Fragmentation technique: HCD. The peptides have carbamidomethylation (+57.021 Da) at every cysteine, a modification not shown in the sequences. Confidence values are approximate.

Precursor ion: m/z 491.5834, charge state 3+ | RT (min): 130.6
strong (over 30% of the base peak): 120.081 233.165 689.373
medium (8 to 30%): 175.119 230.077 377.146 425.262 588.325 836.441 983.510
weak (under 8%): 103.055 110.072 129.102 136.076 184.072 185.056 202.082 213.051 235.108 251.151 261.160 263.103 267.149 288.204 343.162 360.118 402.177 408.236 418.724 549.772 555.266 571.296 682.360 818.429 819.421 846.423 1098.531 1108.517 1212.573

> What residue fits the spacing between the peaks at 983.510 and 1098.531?
Taking the difference yields 115.021, in agreement with aspartate (D), residue mass 115.027.

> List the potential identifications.
FINDFFTYHIR
Conf.: 99%

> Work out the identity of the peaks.
110.072 imm(H), 120.081 imm(F), 136.076 imm(Y), 175.119 y1, 202.082 internal ND-CO, 230.077 internal ND, 233.165 a2, 235.108 internal DF-CO, 251.151 internal HI, 261.160 b2, 263.103 internal DF, 288.204 y2, 343.162 internal IND, 377.146 internal NDF, 402.177 internal TYH, 408.236 y3-NH3, 418.724 y6²⁺, 425.262 y3, 549.772 y8²⁺, 571.296 y4-NH3, 588.325 y4, 689.373 y5, 818.429 y6-H2O, 819.421 y6-NH3, 836.441 y6, 983.510 y7, 1098.531 y8, 1212.573 y9

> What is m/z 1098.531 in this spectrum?
The ion y8 accounts for m/z 1098.531: the last 8 residues (DFFTYHIR), charge 1+.

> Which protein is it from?
Protein-arginine deiminase type-4 (PADI4, Q9UM07), residues 629 to 639.

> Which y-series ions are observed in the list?
y1, y2, y3, y4, y5, y6, y7, y8 and y9.

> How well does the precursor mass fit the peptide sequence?
Since the calculated m/z is 491.5822, the error works out to +2.4 ppm.